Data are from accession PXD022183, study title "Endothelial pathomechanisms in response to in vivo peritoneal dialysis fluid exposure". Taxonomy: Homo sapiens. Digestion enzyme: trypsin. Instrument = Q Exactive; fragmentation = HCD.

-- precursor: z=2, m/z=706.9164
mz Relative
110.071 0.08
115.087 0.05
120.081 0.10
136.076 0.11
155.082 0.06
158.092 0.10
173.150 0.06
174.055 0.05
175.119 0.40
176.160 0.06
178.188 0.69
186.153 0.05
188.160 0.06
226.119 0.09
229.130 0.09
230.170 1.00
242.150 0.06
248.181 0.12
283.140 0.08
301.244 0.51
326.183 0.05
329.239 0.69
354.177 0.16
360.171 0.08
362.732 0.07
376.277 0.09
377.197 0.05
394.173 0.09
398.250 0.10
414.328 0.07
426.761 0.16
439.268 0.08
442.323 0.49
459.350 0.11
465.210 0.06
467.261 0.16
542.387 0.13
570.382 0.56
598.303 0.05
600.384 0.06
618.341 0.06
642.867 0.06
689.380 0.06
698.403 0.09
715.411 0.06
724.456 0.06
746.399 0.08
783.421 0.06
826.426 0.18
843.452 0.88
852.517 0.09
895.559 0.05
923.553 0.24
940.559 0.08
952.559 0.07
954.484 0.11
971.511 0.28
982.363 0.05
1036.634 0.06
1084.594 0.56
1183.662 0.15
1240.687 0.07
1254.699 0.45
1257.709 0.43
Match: [+229.1629]-VLQPGAGAIMAR
Chance of being right: 0.99
Molecular formula: C59[13C]4H110N17[15N]O16S
Explained intensity: 66%
Backbone bonds with an ion: 10 of 11
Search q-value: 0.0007
Specificity: one end was not made by the enzyme
Labelled peaks: 230.170 (whole tag) | 843.452 (y9) | 329.239 (b1) | 1084.594 (y11) | 570.382 (b3) | 301.244 (a1) | 442.323 (b2) | 175.119 (y1) | 971.511 (y10) | 923.553 (b8) | 826.426 (y9-NH3) | 467.261 (internal-PGAGAI) | 354.177 (internal-QPGA) | 542.387 (a3) | 954.484 (y10-NH3) | 158.092 (y1-NH3) | 229.130 (y2-NH3) | 698.403 (p-NH3(2+)) | 226.119 (internal-QP) | 852.517 (b7) | 746.399 (y8) | 360.171 (y3-NH3) | 283.140 (internal-QPG) | 414.328 (a2) | 689.380 (y7) | 618.341 (y6) | 155.082 (internal-PG) | 242.150 (internal-LQ) | 1036.634 (b9) | 724.456 (b5) | 895.559 (a8) | 377.197 (y3)